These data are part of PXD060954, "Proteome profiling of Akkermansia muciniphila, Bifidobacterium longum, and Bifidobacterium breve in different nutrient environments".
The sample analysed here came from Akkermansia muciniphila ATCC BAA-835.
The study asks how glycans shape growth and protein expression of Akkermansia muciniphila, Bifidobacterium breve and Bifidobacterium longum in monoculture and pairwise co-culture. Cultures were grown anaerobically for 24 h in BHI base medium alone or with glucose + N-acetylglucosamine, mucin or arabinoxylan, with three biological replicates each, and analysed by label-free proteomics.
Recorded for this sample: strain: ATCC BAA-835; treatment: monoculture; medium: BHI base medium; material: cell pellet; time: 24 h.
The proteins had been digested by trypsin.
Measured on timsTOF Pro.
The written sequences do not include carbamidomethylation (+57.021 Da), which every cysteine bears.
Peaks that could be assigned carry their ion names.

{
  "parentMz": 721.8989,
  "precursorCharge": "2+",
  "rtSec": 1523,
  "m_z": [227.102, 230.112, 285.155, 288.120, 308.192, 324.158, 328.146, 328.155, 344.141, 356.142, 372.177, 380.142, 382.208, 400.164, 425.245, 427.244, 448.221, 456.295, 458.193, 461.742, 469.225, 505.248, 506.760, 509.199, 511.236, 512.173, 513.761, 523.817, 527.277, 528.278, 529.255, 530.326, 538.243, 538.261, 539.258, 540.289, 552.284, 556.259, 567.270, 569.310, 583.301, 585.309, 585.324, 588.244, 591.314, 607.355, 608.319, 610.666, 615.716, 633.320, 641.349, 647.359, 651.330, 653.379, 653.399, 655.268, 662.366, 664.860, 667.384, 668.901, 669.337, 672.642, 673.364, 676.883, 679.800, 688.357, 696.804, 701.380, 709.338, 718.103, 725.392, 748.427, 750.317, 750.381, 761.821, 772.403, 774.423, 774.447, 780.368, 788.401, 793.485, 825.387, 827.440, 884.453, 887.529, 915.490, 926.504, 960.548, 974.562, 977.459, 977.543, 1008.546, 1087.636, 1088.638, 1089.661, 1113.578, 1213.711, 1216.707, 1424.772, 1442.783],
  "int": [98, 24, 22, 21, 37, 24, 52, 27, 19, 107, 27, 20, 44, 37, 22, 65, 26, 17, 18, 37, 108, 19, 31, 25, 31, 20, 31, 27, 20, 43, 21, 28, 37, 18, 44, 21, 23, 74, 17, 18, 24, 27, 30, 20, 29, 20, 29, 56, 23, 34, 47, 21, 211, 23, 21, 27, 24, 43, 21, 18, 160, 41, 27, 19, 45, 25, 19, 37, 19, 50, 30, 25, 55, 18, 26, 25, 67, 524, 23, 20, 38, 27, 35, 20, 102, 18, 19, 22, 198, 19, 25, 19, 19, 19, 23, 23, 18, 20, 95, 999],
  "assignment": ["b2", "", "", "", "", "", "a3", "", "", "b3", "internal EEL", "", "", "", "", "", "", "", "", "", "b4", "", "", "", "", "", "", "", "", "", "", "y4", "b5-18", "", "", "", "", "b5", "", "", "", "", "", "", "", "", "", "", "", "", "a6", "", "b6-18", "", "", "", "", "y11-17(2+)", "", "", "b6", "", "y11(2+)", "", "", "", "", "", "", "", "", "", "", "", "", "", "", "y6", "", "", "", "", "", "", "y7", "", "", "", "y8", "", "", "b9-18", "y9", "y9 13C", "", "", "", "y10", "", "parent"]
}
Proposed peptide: PEELSLPFLLER (0.99)
Modified residues: none
Calculated mass: 1441.7817 Da
Mass error: +1.1 ppm
Matched intensity: 57%
Cleavages seen: 7 of 11
Peptide ends: one end was not made by the enzyme